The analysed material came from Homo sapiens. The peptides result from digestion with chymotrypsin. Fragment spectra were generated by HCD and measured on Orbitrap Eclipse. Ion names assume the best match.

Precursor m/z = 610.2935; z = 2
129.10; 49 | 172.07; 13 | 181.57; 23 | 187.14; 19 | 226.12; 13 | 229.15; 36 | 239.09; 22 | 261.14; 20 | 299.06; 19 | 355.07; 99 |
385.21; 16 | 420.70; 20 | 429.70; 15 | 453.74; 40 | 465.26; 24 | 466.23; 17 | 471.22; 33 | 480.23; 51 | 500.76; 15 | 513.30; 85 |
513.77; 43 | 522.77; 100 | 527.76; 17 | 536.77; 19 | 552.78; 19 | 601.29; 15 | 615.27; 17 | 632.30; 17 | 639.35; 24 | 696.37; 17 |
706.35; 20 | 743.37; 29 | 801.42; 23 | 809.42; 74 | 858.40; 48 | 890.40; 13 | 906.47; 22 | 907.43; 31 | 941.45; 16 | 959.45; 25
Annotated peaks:
261.14 y2
552.78 y9++
385.21 b3
615.27 b5
743.37 b6
858.40 b7
429.70 b7++
959.45 b8
480.23 b8++
536.77 b9++
420.70 b7-H2O++
941.45 b8-H2O
471.22 b8-H2O++
527.76 b9-H2O++
601.29 parent-H2O++
Peptide call: DLRDDKDTIE [high]
Modifications: none; Molecular formula: C49H82N14O22; Calculated mass: 1218.5728 Da; Precursor error: -0.3 ppm; Bond coverage: 7 of 9; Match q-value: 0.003; Precursor neutral mass: 1218.572 Da; Order not fixed by the main ion series: L2-R3